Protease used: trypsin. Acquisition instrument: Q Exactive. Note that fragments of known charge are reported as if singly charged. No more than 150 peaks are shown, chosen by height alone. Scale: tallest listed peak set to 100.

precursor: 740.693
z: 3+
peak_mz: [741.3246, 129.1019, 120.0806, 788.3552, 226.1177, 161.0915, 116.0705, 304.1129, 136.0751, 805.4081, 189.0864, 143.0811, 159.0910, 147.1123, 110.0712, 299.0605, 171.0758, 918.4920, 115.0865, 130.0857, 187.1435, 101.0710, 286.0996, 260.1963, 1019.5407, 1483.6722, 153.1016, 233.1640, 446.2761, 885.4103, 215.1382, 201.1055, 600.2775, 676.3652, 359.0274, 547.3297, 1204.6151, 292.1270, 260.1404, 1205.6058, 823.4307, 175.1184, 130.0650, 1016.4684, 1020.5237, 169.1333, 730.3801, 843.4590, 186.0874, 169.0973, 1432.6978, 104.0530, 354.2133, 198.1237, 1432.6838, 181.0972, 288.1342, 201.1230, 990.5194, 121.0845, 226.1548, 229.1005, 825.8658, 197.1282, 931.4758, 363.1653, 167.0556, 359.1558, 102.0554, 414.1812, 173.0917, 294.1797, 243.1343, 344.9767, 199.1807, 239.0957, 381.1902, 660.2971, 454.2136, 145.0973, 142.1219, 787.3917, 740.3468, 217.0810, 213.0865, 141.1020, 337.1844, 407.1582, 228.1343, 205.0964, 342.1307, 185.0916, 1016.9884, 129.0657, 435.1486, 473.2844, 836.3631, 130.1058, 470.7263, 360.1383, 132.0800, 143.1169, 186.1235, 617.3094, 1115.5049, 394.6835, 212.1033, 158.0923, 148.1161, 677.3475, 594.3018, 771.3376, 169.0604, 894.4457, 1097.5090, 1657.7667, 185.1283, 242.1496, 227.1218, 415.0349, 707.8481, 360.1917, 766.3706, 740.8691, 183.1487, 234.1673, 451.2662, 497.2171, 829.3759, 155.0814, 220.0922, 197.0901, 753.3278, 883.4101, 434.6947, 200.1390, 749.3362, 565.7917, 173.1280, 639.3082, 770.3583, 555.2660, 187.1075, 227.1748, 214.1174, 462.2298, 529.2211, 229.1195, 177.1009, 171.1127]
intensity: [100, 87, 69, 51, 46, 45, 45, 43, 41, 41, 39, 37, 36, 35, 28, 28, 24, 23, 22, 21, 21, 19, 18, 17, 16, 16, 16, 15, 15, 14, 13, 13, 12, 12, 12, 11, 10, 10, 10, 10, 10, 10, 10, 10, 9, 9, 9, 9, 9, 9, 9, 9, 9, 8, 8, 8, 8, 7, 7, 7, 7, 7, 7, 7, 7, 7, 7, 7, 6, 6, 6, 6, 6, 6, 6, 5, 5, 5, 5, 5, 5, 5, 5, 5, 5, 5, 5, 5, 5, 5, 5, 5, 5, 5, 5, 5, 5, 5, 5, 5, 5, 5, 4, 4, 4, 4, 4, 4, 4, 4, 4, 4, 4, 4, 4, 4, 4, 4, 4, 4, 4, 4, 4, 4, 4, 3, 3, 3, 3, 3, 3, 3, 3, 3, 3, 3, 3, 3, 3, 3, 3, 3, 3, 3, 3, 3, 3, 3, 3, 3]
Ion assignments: 147.1123 is y1, 260.1963 is y2, 446.2761 is y3, 547.3297 is y4, 676.3652 is y5, 805.4081 is y6, 918.4920 is y7, 1019.5407 is y8, 1204.6151 is y10, 1432.6978 is y12, 189.0864 is b2, 304.1129 is b3, 435.1486 is b4, 660.2971 is b6, 788.3552 is b7, 394.6835 is b7++, 885.4103 is b8, 129.1019 is y1-H2O, 130.0857 is y1-NH3, 787.3917 is y6-H2O, 565.7917 is y9-NH3++, 594.3018 is y10-NH3++, 707.8481 is y12-H2O++, 171.0758 is b2-H2O, 286.0996 is b3-H2O, 770.3583 is b7-H2O, 771.3376 is b7-NH3, 434.6947 is b8-NH3++, 161.0915 is a2, 407.1582 is a4, 342.1307 is internal EET-H2O, 354.2133 is internal KPQ, 360.1383 is internal EET, 414.1812 is internal QPMG, 451.2662 is internal KPQP, 454.2136 is internal PQPM, 101.0710 is imm Q, 102.0554 is imm E, 104.0530 is imm M, 159.0910 is imm W, 130.1058 is y1-H2O M+1, 148.1161 is y1 M+1
Best candidate: STDMKPQPMGQTLEETWLK
Probability correct: 99%
Formula: C96H154N24O32S2; Share of listed intensity explained: 40%; Cleavages seen: 15 of 18